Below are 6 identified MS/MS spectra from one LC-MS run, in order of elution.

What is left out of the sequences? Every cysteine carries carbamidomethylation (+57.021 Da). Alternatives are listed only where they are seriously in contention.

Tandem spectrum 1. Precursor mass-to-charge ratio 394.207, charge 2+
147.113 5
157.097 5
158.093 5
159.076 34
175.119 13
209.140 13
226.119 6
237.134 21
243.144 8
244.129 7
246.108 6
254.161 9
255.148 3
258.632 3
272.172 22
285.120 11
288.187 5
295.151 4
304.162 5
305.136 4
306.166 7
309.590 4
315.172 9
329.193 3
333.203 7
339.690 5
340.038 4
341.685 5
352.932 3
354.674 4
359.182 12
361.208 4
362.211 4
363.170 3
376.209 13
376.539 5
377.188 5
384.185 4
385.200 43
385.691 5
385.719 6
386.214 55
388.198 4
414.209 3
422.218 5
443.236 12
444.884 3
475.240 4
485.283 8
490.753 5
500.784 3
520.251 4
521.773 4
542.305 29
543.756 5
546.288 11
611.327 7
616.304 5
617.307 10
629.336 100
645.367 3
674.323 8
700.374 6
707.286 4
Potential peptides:
#1 SASGVGGPR: almost certain, 99%
Explained intensity: 64%
Neutral mass: 786.399 Da
Residues the ladder does not order: none
Explained peaks: y7 (629.336), y4 (386.214), precursor-H2O++ (385.200), b2 (159.076), y6 (542.305), y2 (272.172), y1 (175.119), b4-H2O (285.120), y2-H2O (254.161), y7++ (315.172), y5 (485.283), y5++ (243.144), y7-H2O++ (306.166), int. SGV (244.129), y7-H2O (611.327), b3 (246.108), y8 (700.374), int. SGV-H2O (226.119), y8-H2O++ (341.685), y1-NH3 (158.093), precursor-NH3++ (385.691), int. GV (157.097), b5-H2O (384.185), y3 (329.193), y2-NH3 (255.148)

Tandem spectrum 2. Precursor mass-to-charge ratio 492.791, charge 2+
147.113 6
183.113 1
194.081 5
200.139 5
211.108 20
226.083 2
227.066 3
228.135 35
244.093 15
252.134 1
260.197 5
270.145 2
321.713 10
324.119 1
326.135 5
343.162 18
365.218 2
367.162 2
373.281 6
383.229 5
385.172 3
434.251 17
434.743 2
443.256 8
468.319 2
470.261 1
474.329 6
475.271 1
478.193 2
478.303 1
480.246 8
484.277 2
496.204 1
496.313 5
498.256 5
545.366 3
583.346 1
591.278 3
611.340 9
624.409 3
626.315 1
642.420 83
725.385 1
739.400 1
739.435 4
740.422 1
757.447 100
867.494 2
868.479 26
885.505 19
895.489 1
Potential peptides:
#1 VQDPATLLK: almost certain, 99%
Explained intensity: 88%
Neutral mass: 983.567 Da
Residues the ladder does not order: none
Explained peaks: y7 (757.447), y6 (642.420), b2 (228.135), y8-NH3 (868.479), b2-NH3 (211.108), y8 (885.505), b3 (343.162), y8-H2O++ (434.251), int. QD (244.093), y6++ (321.713), y8++ (443.256), y3 (373.281), y1 (147.113), y4 (474.329), b3-NH3 (326.135), a2 (200.139), int. PATL (383.229), int. PATLL (496.313), y2 (260.197), y7-H2O (739.435), y5 (545.366), int. DPAT (385.172), y6-H2O (624.409), y8-H2O (867.494), int. PAT (270.145), precursor-NH3++ (484.277), y8-NH3++ (434.743), b7 (725.385), int. PAT-H2O (252.134), y7-NH3 (740.422)

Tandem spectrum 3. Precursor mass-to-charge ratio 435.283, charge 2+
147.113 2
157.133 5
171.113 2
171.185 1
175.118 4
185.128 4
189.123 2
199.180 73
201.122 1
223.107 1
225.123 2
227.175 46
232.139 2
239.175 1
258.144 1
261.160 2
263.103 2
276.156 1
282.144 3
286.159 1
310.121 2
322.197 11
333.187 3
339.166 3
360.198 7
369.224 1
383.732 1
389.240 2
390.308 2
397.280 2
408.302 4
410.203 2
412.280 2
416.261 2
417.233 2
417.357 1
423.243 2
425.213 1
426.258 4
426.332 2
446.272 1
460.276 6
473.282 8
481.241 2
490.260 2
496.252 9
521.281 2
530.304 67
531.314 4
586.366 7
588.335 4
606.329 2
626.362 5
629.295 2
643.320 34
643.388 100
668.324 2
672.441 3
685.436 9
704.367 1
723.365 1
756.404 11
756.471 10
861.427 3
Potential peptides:
#1 LLIGLQGR: almost certain, 99%
Explained intensity: 66%
Neutral mass: 868.551 Da
Residues the ladder does not order: none
Explained peaks: y6 (643.388), a2 (199.180), y5 (530.304), b2 (227.175), y6++ (322.197), y7 (756.471), y4 (473.282), y3 (360.198), y6-NH3 (626.362), y1 (175.118), int. IG (171.113), y2 (232.139), b4 (397.280)

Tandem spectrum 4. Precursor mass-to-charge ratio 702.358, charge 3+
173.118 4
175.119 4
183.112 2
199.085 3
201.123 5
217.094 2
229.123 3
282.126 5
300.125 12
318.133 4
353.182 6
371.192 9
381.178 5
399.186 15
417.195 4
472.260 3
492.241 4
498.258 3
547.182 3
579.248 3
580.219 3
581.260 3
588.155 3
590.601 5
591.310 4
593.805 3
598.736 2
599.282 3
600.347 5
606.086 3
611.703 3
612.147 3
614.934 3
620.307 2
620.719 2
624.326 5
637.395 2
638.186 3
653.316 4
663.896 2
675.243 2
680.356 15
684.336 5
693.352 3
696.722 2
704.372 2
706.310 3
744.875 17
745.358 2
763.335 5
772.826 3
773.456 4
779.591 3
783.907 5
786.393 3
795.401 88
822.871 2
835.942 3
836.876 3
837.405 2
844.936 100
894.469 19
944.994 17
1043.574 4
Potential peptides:
#1 ESTVVTECRPEILVTSER: almost certain, 99%
Explained intensity: 66%
Neutral mass: 2104.052 Da
Residues the ladder does not order: E1-S2, P10-L13, T15-E17
Explained peaks: y14++ (844.936), y13++ (795.401), y15++ (894.469), y16++ (944.994), y12++ (744.875), y11++ (680.356), b4-H2O (399.186), y10++ (600.347), int. TV (201.123), b3 (318.133), y4 (492.241), b4 (417.195), y9 (1043.574), y1 (175.119), y5 (591.310), y13-H2O++ (786.393), b5-H2O (498.258), int. TV-H2O (183.112)

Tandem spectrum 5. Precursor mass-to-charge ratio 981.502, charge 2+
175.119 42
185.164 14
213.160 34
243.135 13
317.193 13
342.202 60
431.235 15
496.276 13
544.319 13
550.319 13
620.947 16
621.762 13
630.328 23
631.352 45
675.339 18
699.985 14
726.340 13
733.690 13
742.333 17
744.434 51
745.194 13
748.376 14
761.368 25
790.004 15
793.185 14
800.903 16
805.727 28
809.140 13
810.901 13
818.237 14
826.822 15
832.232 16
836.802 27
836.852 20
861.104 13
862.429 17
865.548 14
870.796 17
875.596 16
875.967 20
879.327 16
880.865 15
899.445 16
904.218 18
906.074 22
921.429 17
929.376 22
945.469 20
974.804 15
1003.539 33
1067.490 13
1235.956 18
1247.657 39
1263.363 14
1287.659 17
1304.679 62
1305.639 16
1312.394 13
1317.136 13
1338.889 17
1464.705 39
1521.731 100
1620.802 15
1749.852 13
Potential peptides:
#1 VLEVGCGPFCVLSINAAR: almost certain, 99%
Explained intensity: 48%
Neutral mass: 1960.989 Da
Residues the ladder does not order: V1-L2, P8-F9, C10-V11
Explained peaks: y14 (1521.731), y12 (1304.679), b3 (342.202), y7 (744.434), y6 (631.352), y1 (175.119), y13 (1464.705), y11 (1247.657), b2 (213.160), y9 (1003.539), y14++ (761.368), y12-NH3 (1287.659), y15 (1620.802), y4 (431.235), a2 (185.164), y15++ (810.901), int. LE (243.135), y16 (1749.852), y5 (544.319), y3 (317.193)

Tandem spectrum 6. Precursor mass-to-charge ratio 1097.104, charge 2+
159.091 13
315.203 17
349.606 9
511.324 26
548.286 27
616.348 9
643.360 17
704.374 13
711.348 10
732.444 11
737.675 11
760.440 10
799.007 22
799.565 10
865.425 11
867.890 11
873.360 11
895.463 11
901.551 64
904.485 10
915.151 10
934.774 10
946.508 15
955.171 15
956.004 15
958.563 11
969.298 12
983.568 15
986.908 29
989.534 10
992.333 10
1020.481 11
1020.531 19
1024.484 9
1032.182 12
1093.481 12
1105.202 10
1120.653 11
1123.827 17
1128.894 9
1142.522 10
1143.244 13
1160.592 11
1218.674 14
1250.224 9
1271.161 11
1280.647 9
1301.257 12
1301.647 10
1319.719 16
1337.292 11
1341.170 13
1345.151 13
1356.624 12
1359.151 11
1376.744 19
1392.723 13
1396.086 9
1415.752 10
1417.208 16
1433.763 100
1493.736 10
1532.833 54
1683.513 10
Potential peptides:
#1 LTFWLVGGTDTTPPPVPVPAK: highly likely, 90%
Explained intensity: 40%
Neutral mass: 2192.193 Da
Residues the ladder does not order: L1-W4, D10-T12, P13-V16, P17-V18, P19-K21
Explained peaks: y15 (1433.763), y9 (901.551), y16 (1532.833), b4 (548.286), y5 (511.324), y14 (1376.744), y3 (315.203), b5-H2O (643.360), y13 (1319.719), y12 (1218.674), immonium W (159.091), a6 (732.444), b6 (760.440), y15-H2O (1415.752)

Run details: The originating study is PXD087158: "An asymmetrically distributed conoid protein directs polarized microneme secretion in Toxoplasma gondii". Organism: Toxoplasma gondii ME49. Proximity-labelling proteomics in Toxoplasma gondii to map protein neighbourhoods of the inner conoid. CF5-TurboID samples were compared with cytosolic TurboID controls, and N- and C-terminal ICAT TurboID fusions were compared with matching controls, with two to three biological replicates each. Experimental condition: extract: streptavidin enrichment of biotinylated proteins, in-gel tryptic digest. Enzyme: trypsin.